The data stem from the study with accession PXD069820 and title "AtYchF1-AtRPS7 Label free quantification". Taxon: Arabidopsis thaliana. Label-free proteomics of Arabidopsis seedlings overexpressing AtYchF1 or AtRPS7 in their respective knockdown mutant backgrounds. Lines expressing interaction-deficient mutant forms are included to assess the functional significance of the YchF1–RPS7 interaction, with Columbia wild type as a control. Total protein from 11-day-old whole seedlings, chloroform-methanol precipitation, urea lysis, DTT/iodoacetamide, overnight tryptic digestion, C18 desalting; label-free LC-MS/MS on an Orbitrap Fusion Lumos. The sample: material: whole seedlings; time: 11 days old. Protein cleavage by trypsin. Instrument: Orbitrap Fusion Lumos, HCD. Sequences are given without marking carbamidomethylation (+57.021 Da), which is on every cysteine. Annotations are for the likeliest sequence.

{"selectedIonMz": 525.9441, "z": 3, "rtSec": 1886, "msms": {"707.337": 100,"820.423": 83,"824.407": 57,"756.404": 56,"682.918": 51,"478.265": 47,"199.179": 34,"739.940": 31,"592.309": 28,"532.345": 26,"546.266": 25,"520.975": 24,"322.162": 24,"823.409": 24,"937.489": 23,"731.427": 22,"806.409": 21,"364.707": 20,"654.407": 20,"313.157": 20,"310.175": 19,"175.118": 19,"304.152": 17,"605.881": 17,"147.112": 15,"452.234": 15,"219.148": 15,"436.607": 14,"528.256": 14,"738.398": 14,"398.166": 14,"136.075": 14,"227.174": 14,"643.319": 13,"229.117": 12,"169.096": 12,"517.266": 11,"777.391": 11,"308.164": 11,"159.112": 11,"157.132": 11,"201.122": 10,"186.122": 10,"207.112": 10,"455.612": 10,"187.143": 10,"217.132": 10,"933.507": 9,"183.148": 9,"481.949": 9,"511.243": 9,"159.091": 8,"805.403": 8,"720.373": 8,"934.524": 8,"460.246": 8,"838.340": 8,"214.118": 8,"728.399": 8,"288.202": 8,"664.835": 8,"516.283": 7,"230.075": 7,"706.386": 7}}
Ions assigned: 147.112 is y(1), 310.175 is y(2), 478.265 is y(4), 592.309 is y(5), 707.337 is y(6), 820.423 is y(7), 933.507 is y(8), 186.122 is b(2), 546.266 is b(5), 643.319 is b(6), 322.162 is b(6)++, 756.404 is b(7), 169.096 is b(2)-NH3, 528.256 is b(5)-H2O, 313.157 is b(6)-H2O++, 738.398 is b(7)-H2O, 199.179 is int LI-CO, 201.122 is int ID-CO, 227.174 is int LI, 229.117 is int ID, 230.075 is int DN, 398.166 is int DNPA, 136.075 is immonium Y, 159.091 is immonium W
Best hit: GKWSSPLIDNPAYK
Est. probability: 99%
PTMs: none
Monoisotopic mass: 1574.8093 Da